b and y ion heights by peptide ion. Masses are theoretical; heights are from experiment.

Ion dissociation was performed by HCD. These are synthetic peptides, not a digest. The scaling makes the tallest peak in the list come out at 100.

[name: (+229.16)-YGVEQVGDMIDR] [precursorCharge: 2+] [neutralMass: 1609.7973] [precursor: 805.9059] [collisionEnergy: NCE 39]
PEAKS
(175.119, 100) [y1]
(290.146, 7) [y2]
(393.234, 26) [b1]
(403.230, 5) [y3]
(450.255, 28) [b2]
(534.270, 80) [y4]
(549.323, 27) [b3]
(649.297, 4) [y5]
(678.366, 30) [b4]
(706.319, 9) [y6]
(805.387, 9) [y7]
(806.425, 84) [b5]
(905.493, 9) [b6]
(933.446, 8) [y8]
(962.514, 3) [b7]
(1062.488, 8) [y9]
(1077.541, 30) [b8]
(1161.557, 3) [y10]
(1208.582, 7) [b9]
(1218.578, 17) [y11]
(1321.666, 1) [b10]
(1436.693, 9) [b11]

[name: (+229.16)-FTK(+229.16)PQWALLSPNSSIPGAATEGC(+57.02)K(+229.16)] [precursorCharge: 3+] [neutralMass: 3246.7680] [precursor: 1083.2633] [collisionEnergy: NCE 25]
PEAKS
(376.276, 8) [y1]
(377.239, 3) [b1]
(418.276, 3) [b3^2+]
(483.250, 2) [y7^2+]
(530.831, 6) [b5^2+]
(536.306, 5) [y2]
(560.287, 58) [y9^2+]
(593.328, 24) [y3]
(616.829, 5) [y10^2+]
(623.871, 16) [b6^2+]
(659.390, 60) [b7^2+]
(715.932, 90) [b8^2+]
(722.370, 10) [y4]
(772.474, 89) [b9^2+]
(809.409, 8) [y14^2+]
(815.990, 100) [b10^2+]
(823.418, 18) [y5]
(835.544, 13) [b3]
(894.455, 19) [y6]
(921.538, 13) [b12^2+]
(965.054, 15) [b13^2+]
(1008.570, 24) [b14^2+]
(1022.514, 11) [y8]
(1060.656, 5) [b5]
(1065.112, 18) [b15^2+]

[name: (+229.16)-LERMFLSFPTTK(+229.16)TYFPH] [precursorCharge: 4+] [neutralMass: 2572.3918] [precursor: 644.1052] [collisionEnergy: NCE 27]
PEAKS
(156.077, 17) [y1]
(253.130, 69) [y2]
(314.703, 2) [b3^2+]
(400.198, 8) [y3]
(553.815, 2) [b7^2+]
(627.349, 10) [b8^2+]
(637.371, 9) [b12^3+]
(660.861, 3) [y9^2+]
(664.309, 1) [y5]
(671.053, 19) [b13^3+]
(725.408, 42) [b14^3+]
(726.400, 15) [b10^2+]
(774.430, 100) [b15^3+]
(806.781, 5) [b16^3+]

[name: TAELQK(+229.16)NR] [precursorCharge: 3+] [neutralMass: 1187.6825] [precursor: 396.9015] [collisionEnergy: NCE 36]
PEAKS
(173.092, 55) [b2]
(175.119, 81) [y1]
(289.162, 12) [y2]
(302.135, 6) [b3]
(323.714, 11) [y3^2+]
(387.743, 27) [y4^2+]
(444.285, 78) [y5^2+]
(508.806, 100) [y6^2+]
(544.325, 55) [y7^2+]
(774.478, 3) [y4]

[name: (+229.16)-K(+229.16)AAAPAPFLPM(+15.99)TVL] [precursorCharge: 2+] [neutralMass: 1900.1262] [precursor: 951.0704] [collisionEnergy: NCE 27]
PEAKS
(332.218, 1) [y3]
(479.253, 1) [y4]
(533.345, 2) [b7^2+]
(576.306, 100) [y5]
(587.428, 4) [b1]
(606.879, 32) [b8^2+]
(658.465, 3) [b2]
(663.421, 98) [b9^2+]
(689.390, 8) [y6]
(711.947, 4) [b10^2+]
(729.502, 7) [b3]
(785.465, 15) [b11^2+]
(800.539, 26) [b4]
(835.989, 26) [b12^2+]
(885.523, 19) [b13^2+]
(933.511, 9) [y8]
(968.629, 30) [b6]
(1101.601, 3) [y10]
(1212.750, 14) [b8]
(1325.835, 76) [b9]

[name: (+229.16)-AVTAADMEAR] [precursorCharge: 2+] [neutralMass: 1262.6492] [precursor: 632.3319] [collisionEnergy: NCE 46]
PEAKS
(175.119, 94) [y1]
(246.156, 100) [y2]
(301.207, 79) [b1]
(311.137, 4) [y5^2+]
(375.199, 6) [y3]
(400.276, 40) [b2]
(501.323, 37) [b3]
(506.239, 70) [y4]
(572.361, 36) [b4]
(621.266, 5) [y5]
(643.398, 15) [b5]
(692.303, 5) [y6]
(758.425, 80) [b6]
(763.340, 6) [y7]
(864.388, 6) [y8]
(889.465, 4) [b7]
(963.456, 5) [y9]
(1018.508, 2) [b8]

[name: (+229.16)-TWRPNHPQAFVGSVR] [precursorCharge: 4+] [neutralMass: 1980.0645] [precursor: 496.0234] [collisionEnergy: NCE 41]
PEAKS
(175.119, 38) [y1]
(274.187, 5) [y2]
(331.218, 8) [b1]
(337.203, 7) [b3^2+]
(341.189, 4) [b6^3+]
(361.219, 7) [y3]
(373.540, 4) [b7^3+]
(385.729, 1) [b4^2+]
(416.226, 15) [b8^3+]
(418.241, 86) [y4]
(439.905, 2) [b9^3+]
(442.751, 39) [b5^2+]
(480.767, 7) [y9^2+]
(511.280, 100) [b6^2+]
(517.297, 58) [b2]
(559.806, 16) [b7^2+]
(623.836, 53) [b8^2+]
(659.354, 13) [b9^2+]
(664.378, 31) [y6]
(673.398, 3) [b3]
(732.895, 2) [y13^2+]
(735.415, 43) [y7]
(770.451, 1) [b4]
(863.473, 13) [y8]
(884.494, 16) [b5]
(960.526, 2) [y9]
(1021.553, 6) [b6]

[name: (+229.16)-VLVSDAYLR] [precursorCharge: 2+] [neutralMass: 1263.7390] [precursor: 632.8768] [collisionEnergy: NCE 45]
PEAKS
(175.119, 100) [y1]
(288.203, 10) [y2]
(329.239, 48) [b1]
(442.323, 40) [b2]
(451.266, 5) [y3]
(522.303, 59) [y4]
(541.391, 18) [b3]
(628.423, 5) [b4]
(637.330, 3) [y5]
(724.362, 4) [y6]
(743.450, 52) [b5]
(814.487, 11) [b6]
(823.431, 4) [y7]
(936.515, 5) [y8]
(977.551, 2) [b7]

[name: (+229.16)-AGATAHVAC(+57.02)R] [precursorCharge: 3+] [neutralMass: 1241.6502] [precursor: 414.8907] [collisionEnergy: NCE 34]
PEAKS
(175.119, 100) [y1]
(301.207, 12) [b1]
(321.661, 21) [y5^2+]
(335.150, 7) [y2]
(357.179, 3) [y6^2+]
(358.229, 17) [b2]
(369.708, 18) [b6^2+]
(406.187, 71) [y3]
(429.266, 37) [b3]
(505.255, 90) [y4]
(530.314, 68) [b4]
(601.351, 69) [b5]
(642.314, 20) [y5]
(713.351, 7) [y6]
(738.410, 2) [b6]
(814.399, 2) [y7]